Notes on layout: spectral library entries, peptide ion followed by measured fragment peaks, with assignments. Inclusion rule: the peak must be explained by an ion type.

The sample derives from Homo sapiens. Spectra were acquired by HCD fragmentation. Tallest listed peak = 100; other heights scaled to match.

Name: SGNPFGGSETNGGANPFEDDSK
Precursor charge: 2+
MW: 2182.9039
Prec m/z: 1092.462
peak_mz,Intensity,label
129.10,1,y1-H2O
147.11,1,y1
234.15,12,y2
259.10,4,b3
339.13,3,b4-NH3
349.17,9,y3
356.16,4,b4
464.20,17,y4
475.23,4,a5
486.20,8,b5-NH3
503.23,11,b5
543.22,6,b6-NH3
560.25,8,b6
593.24,11,y5
600.24,4,b7-NH3
617.27,6,b7
687.28,3,b8-NH3
704.30,6,b8
740.31,3,y6
815.34,2,b9-H2O
819.35,4,y7-H2O
833.34,5,b9
837.36,58,y7
916.38,2,b10-H2O
917.37,3,b10-NH3
934.39,7,b10
951.41,17,y8
954.41,7,y19-H2O++
963.41,64,y19++
963.91,100,y19++ M+1
1011.93,1,y20-NH3++
1020.43,8,y20++
1030.42,1,b11-H2O
1031.42,3,b11-NH3
1048.43,7,b11
1048.96,1,y21++
1079.47,7,y10
1083.46,16,precursor-H2O++
1083.95,45,precursor-NH3++
1105.45,3,b12
1136.48,14,y11
1162.48,1,b13
1215.51,1,b14-H2O
1233.52,7,b14
1250.53,9,y12
1329.55,1,b15-H2O
1330.53,6,b15-NH3
1347.56,14,b15
1348.56,15,b15 M+1
1351.58,11,y13
1480.64,5,y14
1567.66,4,y15
1568.66,4,y15 M+1
1591.69,1,b17
1624.68,7,y16
1681.70,13,y17
1720.72,3,b18
1721.73,4,b18 M+1
1835.76,1,b19
1836.75,1,b19 M+1
ID confidence: confident, 99%

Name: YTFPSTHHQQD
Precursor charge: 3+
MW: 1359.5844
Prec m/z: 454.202
peak_mz,Intensity,label
101.07,5,immonium Q
110.07,5,immonium H
120.08,17,immonium F
136.08,100,immonium Y
189.09,4,int(ST)
221.13,24,int(TF-CO)
237.12,20,a2
245.08,3,y2-NH3
247.11,3,b2-H2O
249.12,3,int(TF)
262.10,3,y2
265.12,5,b2
408.69,4,b7-H2O++
466.70,19,y8-NH3++
475.21,34,y8++
527.22,5,y4
540.23,3,y9-NH3++
548.74,17,y9++
599.27,4,y10++
852.36,4,y7
949.41,11,y8
ID confidence: confident, 99%